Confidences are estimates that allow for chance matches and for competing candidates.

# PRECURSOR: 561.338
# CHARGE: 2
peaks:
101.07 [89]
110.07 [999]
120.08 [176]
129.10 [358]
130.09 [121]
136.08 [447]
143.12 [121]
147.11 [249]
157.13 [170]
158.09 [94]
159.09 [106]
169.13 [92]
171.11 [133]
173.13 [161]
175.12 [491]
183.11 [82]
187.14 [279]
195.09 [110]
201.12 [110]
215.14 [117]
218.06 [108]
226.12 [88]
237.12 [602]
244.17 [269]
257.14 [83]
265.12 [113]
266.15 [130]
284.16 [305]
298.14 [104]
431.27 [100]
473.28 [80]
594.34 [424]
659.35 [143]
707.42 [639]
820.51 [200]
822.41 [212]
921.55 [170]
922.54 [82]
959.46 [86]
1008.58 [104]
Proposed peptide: LSTILYQKR - 0.99
Molecular formula: C51H88N14O14; Calculated mass: 1120.6604 Da; Share of listed intensity explained: 40%; Source protein: Proteasome component C5 (pcb-6, Q7SCR7); Protein positions: 133-141; Species: Neurospora crassa
Peak annotations: immonium Q (101.07); immonium Y (136.08); y1-NH3 (158.09); a2 (173.13); y1 (175.12); b2-H2O (183.11); b2 (201.12); b3-H2O (284.16); y3 (431.27); y4 (594.34); y5 (707.42); y6 (820.51); y7 (921.55); y8 (1008.58)

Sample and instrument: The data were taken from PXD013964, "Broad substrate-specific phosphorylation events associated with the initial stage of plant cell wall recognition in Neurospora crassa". The sample was obtained from Neurospora crassa. Recorded for this sample: strain: FGSC 2489; genotype: wild type; medium: Vogel's salts, pre-grown on 2% sucrose; treatment: D-galacturonic acid + L-rhamnose; dose: 1 mM each; time: 2 minute. Cleaved with trypsin. Analysis was carried out on Q Exactive.